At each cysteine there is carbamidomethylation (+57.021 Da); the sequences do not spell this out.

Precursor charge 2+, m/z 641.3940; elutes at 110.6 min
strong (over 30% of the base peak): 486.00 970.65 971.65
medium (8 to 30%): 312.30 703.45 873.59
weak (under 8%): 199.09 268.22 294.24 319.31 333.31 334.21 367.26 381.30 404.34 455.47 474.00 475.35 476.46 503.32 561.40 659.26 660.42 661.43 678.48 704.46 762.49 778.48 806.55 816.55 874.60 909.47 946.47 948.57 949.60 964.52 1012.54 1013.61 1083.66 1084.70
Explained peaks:
404.34  y4
503.32  y5 +V
703.45  y7 +VT
816.55  y8 +L
873.59  y9 +G
970.65  y10 +P
486.00  y10++
1083.66  y11 +L
312.30  b3 +TPL
678.48  b7
294.24  b3-H2O
561.40  b6-H2O
661.43  b7-NH3
762.49  b8-NH3
704.46  y7 isotope
874.60  y9 isotope
971.65  y10 isotope
1084.70  y11 isotope
Hits:
1. TPLPGLVTVASVK - very high, 99%
Molecular formula: C59H104N14O17 | Bond coverage: 8 of 12 | Protein: Ribosome-binding factor A (rbfA, Q6MMS5) | Position in protein: 31-43 | Protein's organism: Bdellovibrio bacteriovorus | Stretches of unproven order: T1-P2, A10-K13

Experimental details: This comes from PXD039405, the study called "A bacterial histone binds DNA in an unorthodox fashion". Conditions of this sample: organism: Bdellovibrio bacteriovorus; material: cells; extract: sucrose gradient top fraction (soluble cytosolic proteins); method: LTQ Orbitrap Velos, CID, 120 min stepped gradient. Digest: trypsin. Fragmentation was carried out by CID. Fragment masses are of low resolution, good to about 0.5 m/z.